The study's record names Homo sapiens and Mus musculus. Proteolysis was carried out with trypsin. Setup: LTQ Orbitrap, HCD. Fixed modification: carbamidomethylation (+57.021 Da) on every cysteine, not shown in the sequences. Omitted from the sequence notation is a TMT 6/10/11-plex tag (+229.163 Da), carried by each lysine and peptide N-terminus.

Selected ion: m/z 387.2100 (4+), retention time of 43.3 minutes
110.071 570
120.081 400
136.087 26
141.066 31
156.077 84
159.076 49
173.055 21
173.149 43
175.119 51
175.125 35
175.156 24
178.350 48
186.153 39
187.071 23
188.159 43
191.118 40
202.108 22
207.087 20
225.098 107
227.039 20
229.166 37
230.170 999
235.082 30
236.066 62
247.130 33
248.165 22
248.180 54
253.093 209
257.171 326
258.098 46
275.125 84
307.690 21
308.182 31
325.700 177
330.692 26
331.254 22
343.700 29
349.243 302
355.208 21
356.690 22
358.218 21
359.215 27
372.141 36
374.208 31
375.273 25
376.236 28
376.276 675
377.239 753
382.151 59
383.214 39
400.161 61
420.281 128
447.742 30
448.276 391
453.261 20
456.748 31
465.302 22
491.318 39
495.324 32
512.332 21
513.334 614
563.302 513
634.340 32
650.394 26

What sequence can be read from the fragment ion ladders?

The precursor appears at m/z 387.2100 with charge 4+; its neutral mass is 1544.811 Da.

y fragments, read from the C-terminus, starting with one water and one proton (19.018):
y1 376.276: +357.258 = K(+229.16)
y2 513.334: +137.058 = H
y3 650.394: +137.060 = H
Delta (MH+ - last y): 895.42 = a gap, left open

The b ladder begins at 1.007 (a proton) and is read from the N-terminus:
b1 377.239: +376.232 = F with the terminal +229.16
b2 448.276: +71.037 = A
b3 563.302: +115.026 = D
b4 634.340: +71.038 = A

Across the two ladders, b 634.340 to the complement of y 650.394: 262.09 = perhaps D + F, or M + M (order unknown)

Reading, N- to C-terminus: FADA[262.09]HHK (unresolved stretches are given as masses).

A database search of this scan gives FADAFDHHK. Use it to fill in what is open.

262.09: FD, 262.095 by calculation
The whole peptide comes to 1544.814 Da, against 1544.811 measured.

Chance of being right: 99%
Peak identities: [(230.170, "cleaved tag"), (377.239, "b1"), (376.276, "y1"), (513.334, "y2"), (110.071, "imm H"), (563.302, "b3"), (120.081, "imm F"), (448.276, "b2"), (257.171, "y2++"), (349.243, "a1"), (253.093, "int(DH)"), (325.700, "y3++"), (420.281, "a2"), (225.098, "int(DH-CO)"), (275.125, "int(HH)"), (400.161, "int(FDH)"), (159.076, "int(AD-CO)"), (383.214, "y4++"), (247.130, "int(HH-CO)"), (634.340, "b4"), (495.324, "y2-H2O"), (374.208, "y4-H2O++"), (456.748, "y5++"), (447.742, "y5-H2O++"), (650.394, "y3"), (187.071, "int(AD)")]